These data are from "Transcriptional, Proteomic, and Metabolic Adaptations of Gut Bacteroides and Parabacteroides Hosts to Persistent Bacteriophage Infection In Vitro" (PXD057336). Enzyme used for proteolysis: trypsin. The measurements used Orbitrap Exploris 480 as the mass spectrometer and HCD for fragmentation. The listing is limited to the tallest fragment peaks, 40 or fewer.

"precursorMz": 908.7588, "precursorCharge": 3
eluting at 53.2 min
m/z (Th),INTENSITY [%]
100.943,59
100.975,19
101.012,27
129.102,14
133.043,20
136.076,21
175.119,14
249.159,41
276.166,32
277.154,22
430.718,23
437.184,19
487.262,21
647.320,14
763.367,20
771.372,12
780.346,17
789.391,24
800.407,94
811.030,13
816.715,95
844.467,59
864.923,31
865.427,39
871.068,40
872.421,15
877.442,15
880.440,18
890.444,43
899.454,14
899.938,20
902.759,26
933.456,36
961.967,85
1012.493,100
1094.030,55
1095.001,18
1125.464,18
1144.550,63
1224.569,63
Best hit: LYC(cam)TYTGHEPGTIEELPSSGSNRR, very strong, 99%
PTMs: carbamidomethylation on C3
Chemical formula: C115H178N34O41S
Calculated monoisotopic mass: 2723.2609 Da
Error: -2.3 ppm
Bonds covered: 12 of 23
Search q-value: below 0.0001
Observed mass: 2723.255 Da
Assigned peaks:
m/z 175.119: y(1)
m/z 430.718: y(8)(2+)
m/z 487.262: y(9)(2+)
m/z 800.407: y(15)(2+)
m/z 864.923: y(16)(2+)
m/z 933.456: y(17)(2+)
m/z 961.967: y(18)(2+)
m/z 1012.493: y(19)(2+)
m/z 1094.030: y(20)(2+)
m/z 1144.550: y(21)(2+)
m/z 763.367: y(21)(3+)
m/z 1224.569: y(22)(2+)
m/z 816.715: y(22)(3+)
m/z 871.068: y(23)(3+)
m/z 277.154: b(2)
m/z 437.184: b(3)
m/z 1125.464: b(9)
m/z 249.159: a(2)
m/z 902.759: prec-H2O(3+)
m/z 133.043: immonium C(cam)
m/z 136.076: immonium Y
m/z 865.427: y(16)(2+) M+1